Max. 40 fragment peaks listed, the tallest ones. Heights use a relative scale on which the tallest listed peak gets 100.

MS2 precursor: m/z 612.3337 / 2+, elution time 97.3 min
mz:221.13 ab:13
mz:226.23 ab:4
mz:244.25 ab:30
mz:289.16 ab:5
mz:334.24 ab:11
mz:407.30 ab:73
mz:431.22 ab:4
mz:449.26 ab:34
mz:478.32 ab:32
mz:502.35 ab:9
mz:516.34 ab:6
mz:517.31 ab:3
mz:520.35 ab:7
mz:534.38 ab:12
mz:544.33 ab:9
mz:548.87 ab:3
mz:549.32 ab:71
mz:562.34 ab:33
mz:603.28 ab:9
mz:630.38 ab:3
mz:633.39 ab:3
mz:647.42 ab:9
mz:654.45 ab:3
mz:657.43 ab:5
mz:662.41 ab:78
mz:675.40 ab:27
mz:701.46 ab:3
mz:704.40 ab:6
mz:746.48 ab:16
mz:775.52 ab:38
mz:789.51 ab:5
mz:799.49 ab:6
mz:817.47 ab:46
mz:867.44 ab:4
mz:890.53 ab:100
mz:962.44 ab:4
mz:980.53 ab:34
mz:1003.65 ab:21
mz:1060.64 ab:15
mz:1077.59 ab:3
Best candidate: YGIDLLAAYPK - 99%
Modifications: none | Monoisotopic mass: 1222.6598 Da | Matched intensity: 94% | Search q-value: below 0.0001 | From protein: GST N-terminal domain-containing protein (AB1Y20_001968, A0AB34J7R3) | Location: 170-180 | Protein's organism: Prymnesium parvum | Neutral mass: 1222.653 Da | Residues whose order the peaks leave open: none
Peak labels: y2 at 244.25; y3 at 407.30; y4 at 478.32; y5 at 549.32; y6 at 662.41; y7 at 775.52; y8 at 890.53; y9 at 1003.65; y9 2+ at 502.35; y10 at 1060.64; b2 at 221.13; b3 at 334.24; b4 at 449.26; b5 at 562.34; b6 at 675.40; b7 at 746.48; b8 at 817.47; b9 at 980.53; b10 at 1077.59; y2-H2O at 226.23; b4-H2O at 431.22; b5-H2O at 544.33; b6-H2O at 657.43; b8-H2O at 799.49; b9-H2O at 962.44; a5 at 534.38; a6 at 647.42; a8 at 789.51; precursor-H2O 2+ at 603.28

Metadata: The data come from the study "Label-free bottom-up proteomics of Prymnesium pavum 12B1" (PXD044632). The sample analysed here came from Prymnesium parvum. Recorded for this sample: strain: 12B1; material: lyophilized cell pellet; extract: tryptic peptides (urea/SDS lysate). Digestion protease: trypsin. Instrument and fragmentation method: Orbitrap Fusion, CID. Fragment m/z values are accurate only to about 0.5.